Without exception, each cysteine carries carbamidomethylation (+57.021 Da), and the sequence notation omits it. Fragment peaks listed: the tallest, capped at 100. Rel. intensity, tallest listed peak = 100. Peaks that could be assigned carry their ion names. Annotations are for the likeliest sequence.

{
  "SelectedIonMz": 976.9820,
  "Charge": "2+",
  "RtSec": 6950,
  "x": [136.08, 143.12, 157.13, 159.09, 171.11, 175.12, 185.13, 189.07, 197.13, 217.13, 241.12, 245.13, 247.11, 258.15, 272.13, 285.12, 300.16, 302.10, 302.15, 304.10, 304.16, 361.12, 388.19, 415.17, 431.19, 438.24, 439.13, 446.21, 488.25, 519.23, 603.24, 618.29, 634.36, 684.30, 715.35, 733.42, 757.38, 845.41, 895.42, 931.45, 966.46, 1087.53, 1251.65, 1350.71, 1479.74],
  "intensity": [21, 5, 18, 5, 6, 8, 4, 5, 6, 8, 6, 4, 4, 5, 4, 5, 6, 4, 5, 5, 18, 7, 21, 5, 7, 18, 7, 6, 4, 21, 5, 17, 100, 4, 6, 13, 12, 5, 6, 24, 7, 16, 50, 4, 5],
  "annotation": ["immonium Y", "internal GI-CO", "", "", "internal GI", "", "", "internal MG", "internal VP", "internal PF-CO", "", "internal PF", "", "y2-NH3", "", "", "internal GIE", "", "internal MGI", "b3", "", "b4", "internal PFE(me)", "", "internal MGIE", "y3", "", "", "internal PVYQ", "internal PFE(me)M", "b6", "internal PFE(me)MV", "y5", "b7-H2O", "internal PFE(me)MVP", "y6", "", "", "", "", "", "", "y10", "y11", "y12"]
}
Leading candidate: GDMGIEVPFE(me)MVPVYQK [85%] or something unlisted [15%]
Modified residues: methylation on E10; Formula: C89H137N19O26S2; Precursor error: +3.6 ppm; Cleavages seen: 8 of 16; From protein: Pyruvate kinase (pyk, A0AAX1K3G1); Location: 273-289; Species: Streptococcus mutans; Order not fixed by the main ion series: G1-M3, P8-M11, P13-V14, Y15-K17

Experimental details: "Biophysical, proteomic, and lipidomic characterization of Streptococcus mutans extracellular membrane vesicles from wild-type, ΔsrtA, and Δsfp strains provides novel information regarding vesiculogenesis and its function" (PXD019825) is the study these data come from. organism=Streptococcus mutans serotype C. The digest was prepared with trypsin. What were the spectra measured on? Q Exactive HF.